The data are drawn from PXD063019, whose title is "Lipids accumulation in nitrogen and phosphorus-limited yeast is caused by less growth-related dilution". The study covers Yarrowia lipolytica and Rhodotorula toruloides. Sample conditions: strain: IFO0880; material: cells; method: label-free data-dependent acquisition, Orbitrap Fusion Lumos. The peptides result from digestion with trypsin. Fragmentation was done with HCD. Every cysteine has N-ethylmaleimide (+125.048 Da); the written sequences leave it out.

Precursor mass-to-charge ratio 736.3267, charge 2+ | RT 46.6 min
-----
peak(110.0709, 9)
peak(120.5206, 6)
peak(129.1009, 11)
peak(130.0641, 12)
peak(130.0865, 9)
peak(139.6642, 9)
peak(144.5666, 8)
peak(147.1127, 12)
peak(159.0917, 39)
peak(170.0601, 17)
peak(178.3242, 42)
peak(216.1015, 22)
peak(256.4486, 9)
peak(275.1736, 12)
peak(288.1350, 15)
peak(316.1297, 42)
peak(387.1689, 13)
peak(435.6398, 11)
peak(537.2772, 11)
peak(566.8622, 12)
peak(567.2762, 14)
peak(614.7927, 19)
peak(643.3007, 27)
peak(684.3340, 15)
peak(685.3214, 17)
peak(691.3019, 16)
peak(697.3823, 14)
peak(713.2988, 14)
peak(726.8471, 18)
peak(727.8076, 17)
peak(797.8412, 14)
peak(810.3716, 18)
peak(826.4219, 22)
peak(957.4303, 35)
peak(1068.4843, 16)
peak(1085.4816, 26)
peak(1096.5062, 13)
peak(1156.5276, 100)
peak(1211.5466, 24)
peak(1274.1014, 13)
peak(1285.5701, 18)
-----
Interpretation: WQ(+0.98)AQFNEYEQK
Estimated probability: 0.99
Other contenders: n/a
Modifications: deamidation on Q2; Chemical formula: C67H90N16O22; Calculated mass: 1470.6416 Da; Mass error: -1.8 ppm; Intensity explained: 48%; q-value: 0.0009
Peaks accounted for:
147.1127 y_1
275.1736 y_2
567.2762 y_4
810.3716 y_6
957.4303 y_7
1085.4816 y_8
1156.5276 y_9
1285.5701 y_10
316.1297 b_2
387.1689 b_3
129.1009 y_1-H2O
130.0865 y_1-NH3
288.1350 a_2
727.8076 parent-NH3(2+)
159.0917 imm. W